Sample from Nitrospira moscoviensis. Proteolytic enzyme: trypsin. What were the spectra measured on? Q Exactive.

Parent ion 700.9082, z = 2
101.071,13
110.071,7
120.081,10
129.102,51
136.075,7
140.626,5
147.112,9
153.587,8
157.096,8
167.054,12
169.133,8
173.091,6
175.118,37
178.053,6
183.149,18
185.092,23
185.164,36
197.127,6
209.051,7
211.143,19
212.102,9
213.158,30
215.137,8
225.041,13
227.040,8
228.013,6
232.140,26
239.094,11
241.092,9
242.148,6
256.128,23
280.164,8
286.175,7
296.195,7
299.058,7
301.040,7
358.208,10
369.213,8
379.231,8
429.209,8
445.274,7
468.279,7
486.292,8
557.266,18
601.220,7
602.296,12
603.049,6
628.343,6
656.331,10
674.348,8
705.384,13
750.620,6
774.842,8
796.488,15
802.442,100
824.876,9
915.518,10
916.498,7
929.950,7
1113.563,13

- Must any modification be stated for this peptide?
  None.

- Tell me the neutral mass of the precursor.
  Multiplying (m/z − 1.00728) by 2 gives a neutral mass of 1399.802 Da.

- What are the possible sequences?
  VITTALPPYAQVK 99%

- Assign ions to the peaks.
  101.071 [imm Q]; 129.102 [y1-H2O]; 136.075 [imm Y]; 147.112 [y1]; 185.164 [a2]; 213.158 [b2]; 286.175 [internal TAL]; 296.195 [b3-H2O]; 379.231 [internal ALPP]; 429.209 [internal PPYA]; 445.274 [y4]; 468.279 [b5-H2O]; 486.292 [b5]; 557.266 [internal PPYAQ]; 656.331 [internal PPYAQV]; 705.384 [y6]; 802.442 [y7]; 915.518 [y8]

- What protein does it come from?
  DUF1015 domain-containing protein (NITMOv2_3738, A0A0K2GH05), residues 270 to 282.

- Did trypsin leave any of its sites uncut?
  None present.